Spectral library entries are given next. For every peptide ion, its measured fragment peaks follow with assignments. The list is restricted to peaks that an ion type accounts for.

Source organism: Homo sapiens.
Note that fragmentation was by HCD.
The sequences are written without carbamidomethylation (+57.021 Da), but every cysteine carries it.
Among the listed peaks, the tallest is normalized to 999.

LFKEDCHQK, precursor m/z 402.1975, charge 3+
110.071 65 immonium H
120.081 535 immonium F
129.102 999 y1-18
130.086 90 y1-17
147.113 96 y1
233.165 197 a2
257.161 93 y2-18
258.145 181 y2-17
266.125 64 internal HQ
275.172 82 y2
276.170 116 internal FK
286.634 56 y4^2+
298.097 78 internal CH
335.633 38 y5-17^2+
344.147 43 y5^2+
373.172 39 internal KED
399.663 79 y6-18^2+
405.213 57 internal FKE
408.668 35 y6^2+
412.230 122 y3
413.123 36 internal DCH
426.155 51 internal CHQ
463.711 39 y7-18^2+
464.202 142 y7-17^2+
472.715 310 y7^2+
520.243 32 internal FKED
541.183 53 internal DCHQ
542.163 83 internal EDCH
546.250 191 y8^2+
555.234 42 y4-17
572.260 147 y4
687.287 184 y5
798.319 164 y6-18
799.305 103 y6-17
816.329 569 y6
944.425 57 y7
Match confidence: very high, 99%

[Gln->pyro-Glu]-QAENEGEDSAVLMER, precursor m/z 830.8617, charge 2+
155.081 53 a2
175.119 191 y1
183.076 86 b2
201.087 80 internal AE
226.082 209 internal EN-18
244.093 278 internal EN
301.114 59 internal NEG
304.161 247 y2
312.119 122 b3
398.166 65 a4
408.151 44 b4-18
409.136 47 b4-17
426.162 158 b4
435.202 455 y3
537.194 55 b5-18
548.286 813 y4
555.205 625 b5
595.195 74 b6-17
612.229 84 b6
647.355 299 y5
718.394 183 y6
724.241 45 b7-17
741.265 85 b7
787.407 42 y7-18
805.426 309 y7
839.271 42 b8-17
856.290 42 b8
902.436 57 y8-18
920.451 552 y8
925.316 54 b9-18
943.324 54 b9
996.352 66 b10-18
1049.493 184 y9
1088.512 107 y10-18
1106.516 999 y10
1235.555 164 y11
Match confidence: very high, 99%

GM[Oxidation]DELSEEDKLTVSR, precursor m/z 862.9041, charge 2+
175.118 91 y1
205.062 43 b2
245.074 91 internal DE
256.089 25 b3-64
262.148 122 y2
320.088 79 b3
330.164 22 internal ELS
358.155 38 internal DEL
361.216 76 y3
385.131 28 b4-64
431.117 34 b4-18
449.127 113 b4
462.266 169 y4
498.214 28 b5-64
534.218 42 a5
544.199 22 b5-18
562.210 37 b5
575.343 113 y5
582.294 29 y10^2+
638.830 70 y11^2+
703.457 161 y6
760.865 108 y13^2+
818.461 42 y7
830.902 999 precursor-64^2+
853.890 142 precursor-18^2+
947.502 116 y8
1076.559 152 y9
1163.590 524 y10
1276.667 140 y11
1520.700 28 y13
Match confidence: very high, 99%

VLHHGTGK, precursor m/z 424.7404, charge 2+
110.072 439 immonium H
129.103 318 y1-18
130.086 120 y1-17
147.113 123 y1
185.165 999 a2
186.124 73 y2-18
195.088 88 internal HG
204.135 121 y2
213.160 313 b2
251.151 116 internal LH
275.126 260 internal HH
296.137 27 internal HGT
305.184 86 y3
318.664 191 y6^2+
332.208 131 b3-18
344.193 107 y4-18
350.220 415 b3
353.156 37 internal HGTG
362.204 398 y4
375.209 34 y7^2+
433.198 24 internal HHGT
459.282 78 a4
481.253 224 y5-18
487.278 86 b4
499.264 773 y5
618.308 189 y6-18
627.334 40 b6-18
636.323 874 y6
684.364 36 b7-18
702.370 35 b7
749.405 40 y7
Match confidence: very high, 99%

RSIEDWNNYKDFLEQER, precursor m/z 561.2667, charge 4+
120.080 324 immonium F
136.075 238 immonium Y
158.092 56 y1-17
159.091 614 immonium W
175.118 386 y1
229.093 59 internal NN
244.137 53 b2
250.117 64 internal NY-28
278.112 67 internal NY
286.148 46 y2-18
304.160 162 y2
329.228 135 a3
357.223 270 b3
391.196 55 internal KDF
414.208 92 y3-18
415.191 142 y3-17
432.218 569 y3
458.271 73 a4
486.265 303 b4
532.771 124 y8^2+
543.250 279 y4-18
583.281 73 b5-18
601.292 999 b5
614.301 62 y9^2+
671.323 71 y10^2+
674.343 227 y5
702.317 68 b11-18^2+
702.811 134 b11-17^2+
728.344 81 y11^2+
784.854 53 b12^2+
785.355 78 b12^2+ M+1
787.372 149 b6
821.412 172 y6
901.414 78 b7
936.437 278 y7
1015.451 61 b8
1064.529 73 y8
1178.512 78 b9
Match confidence: very high, 99%